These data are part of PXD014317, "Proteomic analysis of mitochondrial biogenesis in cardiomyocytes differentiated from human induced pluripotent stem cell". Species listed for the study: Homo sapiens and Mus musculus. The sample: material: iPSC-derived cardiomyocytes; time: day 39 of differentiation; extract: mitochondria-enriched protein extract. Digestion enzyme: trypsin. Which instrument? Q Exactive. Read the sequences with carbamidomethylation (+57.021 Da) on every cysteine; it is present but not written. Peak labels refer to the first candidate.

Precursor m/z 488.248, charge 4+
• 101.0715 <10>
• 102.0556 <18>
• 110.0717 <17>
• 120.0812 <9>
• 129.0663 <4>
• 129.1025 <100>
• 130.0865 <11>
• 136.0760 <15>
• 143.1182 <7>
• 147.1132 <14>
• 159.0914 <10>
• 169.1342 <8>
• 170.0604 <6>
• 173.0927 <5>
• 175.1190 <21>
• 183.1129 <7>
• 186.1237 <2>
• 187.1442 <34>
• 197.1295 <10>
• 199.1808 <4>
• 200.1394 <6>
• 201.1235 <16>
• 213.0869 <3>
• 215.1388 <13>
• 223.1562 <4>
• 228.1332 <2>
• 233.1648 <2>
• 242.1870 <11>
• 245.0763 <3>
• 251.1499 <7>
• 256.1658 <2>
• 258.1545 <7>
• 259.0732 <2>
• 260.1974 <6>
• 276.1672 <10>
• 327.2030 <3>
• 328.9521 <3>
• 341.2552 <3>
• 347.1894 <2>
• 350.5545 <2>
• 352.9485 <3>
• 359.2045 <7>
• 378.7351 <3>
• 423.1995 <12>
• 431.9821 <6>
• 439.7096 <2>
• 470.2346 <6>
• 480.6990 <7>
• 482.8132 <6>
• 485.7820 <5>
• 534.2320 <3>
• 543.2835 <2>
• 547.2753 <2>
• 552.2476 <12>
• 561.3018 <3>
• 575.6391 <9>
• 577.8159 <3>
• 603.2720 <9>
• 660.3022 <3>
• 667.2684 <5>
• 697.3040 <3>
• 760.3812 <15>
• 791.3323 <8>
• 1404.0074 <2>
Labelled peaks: E immonium = 102.0556; y1 = 175.1190; b2 = 242.1870; y2-H2O = 258.1545; y2 = 276.1672; b3 = 341.2552; y3-CH4SO = 359.2045; y3 = 423.1995; b9^2 = 482.8132; y4-H2O = 534.2320; y4 = 552.2476; y5-CH4SO = 603.2720; y5 = 667.2684
Candidates:
1. IKVAKPVVEM(ox)DGDEM(ox)TR | firm
Chemical formula: C81H140N22O29S2
Calculated mass: 1948.9598 Da
Share of listed intensity explained: 22%
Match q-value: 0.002
From protein: Isocitrate dehydrogenase [NADP], mitochondrial (IDH2, P48735)
Neutral mass: 1948.963 Da
Residues the ladder does not order: I1-K2, A4-E9, M10-G12